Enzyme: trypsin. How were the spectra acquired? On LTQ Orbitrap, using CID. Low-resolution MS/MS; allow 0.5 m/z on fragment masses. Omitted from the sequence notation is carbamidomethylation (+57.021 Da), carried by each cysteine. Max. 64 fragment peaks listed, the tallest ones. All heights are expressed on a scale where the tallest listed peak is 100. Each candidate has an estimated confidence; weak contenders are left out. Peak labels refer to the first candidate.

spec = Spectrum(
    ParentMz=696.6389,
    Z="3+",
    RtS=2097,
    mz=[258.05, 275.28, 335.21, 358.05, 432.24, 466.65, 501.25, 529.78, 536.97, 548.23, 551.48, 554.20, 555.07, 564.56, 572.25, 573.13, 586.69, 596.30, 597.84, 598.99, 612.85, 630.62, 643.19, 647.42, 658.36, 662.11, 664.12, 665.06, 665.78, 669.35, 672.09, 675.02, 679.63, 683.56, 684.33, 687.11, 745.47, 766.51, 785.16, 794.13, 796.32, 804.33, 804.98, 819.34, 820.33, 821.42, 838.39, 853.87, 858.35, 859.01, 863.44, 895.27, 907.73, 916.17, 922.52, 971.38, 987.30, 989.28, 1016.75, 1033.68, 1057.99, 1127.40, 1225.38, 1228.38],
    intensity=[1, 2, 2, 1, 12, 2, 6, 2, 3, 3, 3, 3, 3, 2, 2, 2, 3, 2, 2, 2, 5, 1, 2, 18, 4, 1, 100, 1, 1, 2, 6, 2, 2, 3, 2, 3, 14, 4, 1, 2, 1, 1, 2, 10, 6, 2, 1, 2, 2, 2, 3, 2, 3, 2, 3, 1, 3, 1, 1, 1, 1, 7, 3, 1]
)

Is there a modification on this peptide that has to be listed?
Yes, record phosphorylation on S10.

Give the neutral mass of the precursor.
M = (m/z − 1.00728) × 3 = 2086.895 Da.

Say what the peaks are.
y4 (501.25); y5 (572.25); y6 (669.35); y7 (766.51); y8 (863.44); y8 2+ (432.24); b8 (895.27); b10 (1225.38); y5-H2O (554.20); y10-H3PO4 2+ (548.23); b10-H3PO4 (1127.40); b10-H3PO4 2+ (564.56); b11-H3PO4 2+ (612.85); b14-H3PO4 2+ (745.47); precursor-H3PO4 3+ (664.12)

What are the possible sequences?
PFHPTDEAYS[Phospho]PPPAPEQK (confidence 99%)

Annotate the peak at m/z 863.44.
The ion y8 accounts for m/z 863.44: the last 8 residues (PPPAPEQK), charge 1+.

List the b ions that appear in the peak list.
b8 and b10.

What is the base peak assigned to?
Ion: precursor-H3PO4 3+. m/z: 664.12. Corresponds to the whole peptide after loss of phosphoric acid.